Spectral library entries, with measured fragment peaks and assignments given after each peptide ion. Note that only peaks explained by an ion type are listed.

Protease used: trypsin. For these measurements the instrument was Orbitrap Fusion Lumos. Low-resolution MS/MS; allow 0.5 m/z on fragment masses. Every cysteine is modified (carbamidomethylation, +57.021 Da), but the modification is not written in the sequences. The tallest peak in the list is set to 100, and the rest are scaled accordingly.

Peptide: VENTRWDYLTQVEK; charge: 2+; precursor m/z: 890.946
129.1 [74] = y1-H2O
136.0 [38] = imm. Y
147.1 [48] = y1
201.1 [27] = a2
229.1 [33] = b2
258.1 [100] = y2-H2O
276.2 [47] = y2
375.1 [53] = y3
486.2 [26] = y4-NH3
503.1 [34] = y4
600.1 [22] = b5
604.3 [34] = y5
880.4 [21] = y7
901.4 [90] = b7
1260.4 [18] = b10-H2O
1634.6 [15] = b13
Probability: 99%